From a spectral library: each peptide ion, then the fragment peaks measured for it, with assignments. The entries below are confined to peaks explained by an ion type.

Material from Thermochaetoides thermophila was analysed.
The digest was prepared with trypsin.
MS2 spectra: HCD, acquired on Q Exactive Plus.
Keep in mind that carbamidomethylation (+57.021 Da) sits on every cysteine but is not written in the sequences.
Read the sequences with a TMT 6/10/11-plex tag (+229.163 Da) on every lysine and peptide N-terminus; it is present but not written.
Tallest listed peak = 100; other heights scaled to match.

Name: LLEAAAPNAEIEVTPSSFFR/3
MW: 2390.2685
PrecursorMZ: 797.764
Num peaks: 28
120.080 10 immonium F
175.119 11 y1
184.107 7 int PN-CO
201.123 6 int VT
212.102 46 int PN
230.170 16 cleaved tag
243.133 9 int LE
283.139 33 int APN
343.253 9 b1
412.181 36 int PNAE
456.338 8 b2
585.379 19 b3
643.320 7 y5
656.417 36 b4
699.458 7 a5
723.346 8 y6-NH3
727.454 100 b5
740.371 82 y6
841.418 59 y7
940.487 57 y8
1009.586 12 b8
1051.518 8 y9-H2O
1069.529 77 y9
1080.624 10 b9
1182.611 33 y10
1209.665 28 b10
1311.653 10 y11
1382.698 6 y12
Certainty: 99%

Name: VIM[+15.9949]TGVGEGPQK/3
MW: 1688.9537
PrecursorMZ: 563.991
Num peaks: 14
230.170 55 cleaved tag
301.196 46 y3++
329.707 18 y4++
376.275 100 y1
442.322 26 b2
487.306 21 y2-NH3
504.333 43 y2
589.356 20 b3
601.386 55 y3
658.409 58 y4
683.427 17 b5-CH4SO
747.427 58 b5
844.471 32 y6
846.494 27 b6
Certainty: 99%

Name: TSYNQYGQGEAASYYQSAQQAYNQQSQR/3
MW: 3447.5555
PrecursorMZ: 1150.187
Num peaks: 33
136.075 58 immonium Y
175.119 20 y1
258.107 10 int GEA
292.128 19 int QY
303.177 11 y2
390.208 34 y3
518.265 24 y4
581.312 17 b3
646.325 28 y5
695.354 29 b4
760.368 68 y6
795.418 13 a5
823.413 100 b5
923.431 82 y7
958.480 15 a6
986.476 79 b6
994.467 80 y8
1043.495 34 b7
1105.500 11 y9-NH3
1122.529 50 y9
1171.557 55 b8
1228.583 20 b9
1233.562 10 y10-NH3
1234.561 13 y10-NH3 isotope
1250.585 35 y10
1321.618 26 y11
1357.620 29 b10
1408.653 44 y12
1428.648 26 b11
1499.679 20 b12
1536.707 16 y13
1586.720 14 b13
1699.771 16 y14
Certainty: 99%

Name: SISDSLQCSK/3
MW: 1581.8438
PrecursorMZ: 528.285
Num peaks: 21
133.043 7 immonium C(cam)
230.170 15 cleaved tag
312.172 5 y3++
317.201 4 b1
367.196 14 y4-H2O++
376.275 31 y1
430.285 9 b2
463.307 63 y2
517.317 8 b3
605.325 5 y3-H2O
623.337 80 y3
632.344 57 b4
691.381 6 a5
701.365 38 b5-H2O
719.376 100 b5
734.369 26 y4-NH3
751.396 23 y4
804.466 13 a6
814.450 8 b6-H2O
832.460 32 b6
960.518 11 b7
Certainty: 99%

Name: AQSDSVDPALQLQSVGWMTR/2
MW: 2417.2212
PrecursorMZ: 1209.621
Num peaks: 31
175.119 5 y1
230.170 15 cleaved tag
273.212 6 a1
301.206 13 b1
401.268 3 a2
407.206 3 y3
410.239 3 int PALQ
429.265 12 b2
516.296 4 b3
631.323 35 b4
650.306 6 y5
718.355 12 b5
749.375 3 y6
789.427 5 a6
817.423 11 b6
836.407 7 y7
914.436 3 b7-H2O
932.450 100 b7
964.464 6 y8
1077.547 8 y9
1100.540 8 b9
1200.608 9 precursor-H2O++
1201.107 16 precursor-NH3++
1205.606 7 y10
1213.621 7 b10
1318.691 5 y11
1341.682 4 b11
1469.759 3 y13-NH3
1486.779 72 y13
1601.808 6 y14
1787.900 3 y16
Certainty: 99%

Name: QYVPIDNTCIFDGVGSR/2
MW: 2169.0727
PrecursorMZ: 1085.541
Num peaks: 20
175.118 8 y1
230.170 30 cleaved tag
330.232 13 a1
358.228 48 b1
475.261 92 y5
493.295 17 a2
521.290 93 b2
592.364 25 a3
620.359 100 b3
737.354 5 y7
830.498 7 b5
945.523 19 b6
1010.473 3 y9
1076.531 7 precursor-H2O++
1077.034 15 precursor-NH3++
1225.561 31 y11
1340.586 9 y12
1533.706 4 y14-NH3
1550.722 75 y14
1649.798 7 y15
Certainty: 99%